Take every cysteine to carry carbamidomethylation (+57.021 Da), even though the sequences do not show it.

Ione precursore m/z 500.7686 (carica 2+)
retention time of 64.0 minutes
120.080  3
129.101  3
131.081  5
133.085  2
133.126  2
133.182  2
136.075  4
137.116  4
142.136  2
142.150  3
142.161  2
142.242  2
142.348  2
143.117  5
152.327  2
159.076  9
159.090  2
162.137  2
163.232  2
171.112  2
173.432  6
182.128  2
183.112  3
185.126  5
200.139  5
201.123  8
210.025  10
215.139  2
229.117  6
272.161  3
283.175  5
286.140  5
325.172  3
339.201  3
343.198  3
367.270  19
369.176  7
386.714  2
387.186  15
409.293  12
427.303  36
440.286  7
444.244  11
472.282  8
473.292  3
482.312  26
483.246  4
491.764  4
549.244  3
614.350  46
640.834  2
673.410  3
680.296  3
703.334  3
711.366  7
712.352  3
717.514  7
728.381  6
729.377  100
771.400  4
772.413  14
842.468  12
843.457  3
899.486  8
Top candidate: TGIDLGTTGR[Label:13C(6)15N(4)] - almost certain
Monoisotopic mass: 999.5224 Da
Precursor error: +0.2 ppm
Share of listed intensity explained: 53%
Backbone bonds with an ion: 7 of 9
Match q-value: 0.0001
Precursor neutral mass: 999.523 Da
Fragment annotation:
120.080  3 n/a
129.101  3 n/a
131.081  5 a2
133.085  2 n/a
133.126  2 n/a
133.182  2 n/a
136.075  4 n/a
137.116  4 n/a
142.136  2 n/a
142.150  3 n/a
142.161  2 n/a
142.242  2 n/a
142.348  2 n/a
143.117  5 int. GI-CO
152.327  2 n/a
159.076  9 b2
159.090  2 n/a
162.137  2 n/a
163.232  2 n/a
171.112  2 int. GI
173.432  6 n/a
182.128  2 n/a
183.112  3 n/a
185.126  5 y1
200.139  5 n/a
201.123  8 int. ID-CO
210.025  10 n/a
215.139  2 n/a
229.117  6 int. ID
272.161  3 b3
283.175  5 n/a
286.140  5 int. GID
325.172  3 n/a
339.201  3 n/a
343.198  3 y3
367.270  19 n/a
369.176  7 b4-H2O
386.714  2 n/a
387.186  15 b4
409.293  12 n/a
427.303  36 n/a
440.286  7 n/a
444.244  11 y4
472.282  8 n/a
473.292  3 n/a
482.312  26 n/a
483.246  4 y5-H2O
491.764  4 p-H2O++
549.244  3 n/a
614.350  46 y6
640.834  2 n/a
673.410  3 n/a
680.296  3 n/a
703.334  3 n/a
711.366  7 y7-H2O
712.352  3 y7-NH3
717.514  7 n/a
728.381  6 n/a
729.377  100 y7
771.400  4 n/a
772.413  14 n/a
842.468  12 y8
843.457  3 n/a
899.486  8 y9

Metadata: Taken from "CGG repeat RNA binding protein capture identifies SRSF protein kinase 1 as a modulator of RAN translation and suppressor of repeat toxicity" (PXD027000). Sample species: Homo sapiens. Sample details: strain: HEK293T; material: cells; extract: FLAG pull-down of PP7-tagged RNA. Protein digestion was performed with trypsin. Spectra were acquired by HCD fragmentation; the instrument was Orbitrap Fusion.